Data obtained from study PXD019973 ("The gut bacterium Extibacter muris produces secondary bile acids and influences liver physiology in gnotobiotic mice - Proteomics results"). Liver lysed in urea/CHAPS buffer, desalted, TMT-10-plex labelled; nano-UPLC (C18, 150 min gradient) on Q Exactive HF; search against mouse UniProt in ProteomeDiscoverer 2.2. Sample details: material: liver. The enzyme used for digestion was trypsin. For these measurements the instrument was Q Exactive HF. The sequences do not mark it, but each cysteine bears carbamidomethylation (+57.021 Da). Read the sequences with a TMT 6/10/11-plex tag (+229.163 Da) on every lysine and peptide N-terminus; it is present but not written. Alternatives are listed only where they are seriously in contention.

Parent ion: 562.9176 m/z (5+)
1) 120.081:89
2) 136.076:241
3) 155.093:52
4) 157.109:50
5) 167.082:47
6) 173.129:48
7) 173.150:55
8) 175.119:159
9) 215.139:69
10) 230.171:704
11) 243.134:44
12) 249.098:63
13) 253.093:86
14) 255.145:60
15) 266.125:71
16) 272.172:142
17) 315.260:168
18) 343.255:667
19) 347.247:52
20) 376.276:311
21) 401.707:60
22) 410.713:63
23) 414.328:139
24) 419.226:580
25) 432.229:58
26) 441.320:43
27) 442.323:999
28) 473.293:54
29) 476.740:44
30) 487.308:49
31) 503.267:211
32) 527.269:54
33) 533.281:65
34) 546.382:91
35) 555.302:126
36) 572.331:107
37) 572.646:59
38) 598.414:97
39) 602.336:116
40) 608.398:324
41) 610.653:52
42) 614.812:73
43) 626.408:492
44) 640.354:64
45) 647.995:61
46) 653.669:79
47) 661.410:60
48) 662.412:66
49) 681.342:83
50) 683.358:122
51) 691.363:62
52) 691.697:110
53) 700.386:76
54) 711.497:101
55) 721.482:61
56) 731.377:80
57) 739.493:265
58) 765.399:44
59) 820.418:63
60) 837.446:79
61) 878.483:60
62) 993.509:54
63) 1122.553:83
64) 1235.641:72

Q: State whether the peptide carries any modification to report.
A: Modifications to report: none.

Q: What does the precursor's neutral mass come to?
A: Taking the proton mass 1.00728 off the m/z and then multiplying by 5 gives 2809.552 Da.

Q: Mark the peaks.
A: 175.119 is y1 +R, 272.172 is y2 +P, 572.331 is y5 +SGR, 700.386 is y6 +Q, 837.446 is y7 +H, 419.226 is y7 2+, 476.740 is y8 2+ +D, 533.281 is y9 2+ +L, 614.812 is y10 2+ +Y, 610.653 is y13 3+ +DKE, 653.669 is y14 3+ +E, 691.363 is y15 3+ +L, 343.255 is b1 +L, 442.323 is b2 +V, 626.408 is b4 +PS, 739.493 is b5 +L, 157.109 is y1-H2O, 255.145 is y2-NH3, 555.302 is y5-NH3, 683.358 is y6-NH3, 820.418 is y7-NH3, 410.713 is y7-NH3 2+, 608.398 is b4-H2O, 721.482 is b5-H2O, 315.260 is a1, 414.328 is a2, 598.414 is a4, 711.497 is a5, 215.139 is internal-LE-CO, 243.134 is internal-LE, 253.093 is internal-DH, 266.125 is internal-HQ, 473.293 is internal-DK, 487.308 is internal-KE, 602.336 is internal-EDK, 731.377 is internal-EDKE, 765.399 is internal-DKEY, 136.076 is immonium Y, 230.171 is cleaved tag, 691.697 is y15 3+ isotope

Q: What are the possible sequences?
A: LVPSLLEDKEYLDHQSGRPR
Confidence: 99%
Next best: n/a

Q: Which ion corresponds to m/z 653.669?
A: Peak m/z 653.669 -> y14 3+: the last 14 residues (EDKEYLDHQSGRPR), charge 3+.

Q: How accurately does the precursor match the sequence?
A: Error +0.9 ppm vs. calculated m/z 562.9171.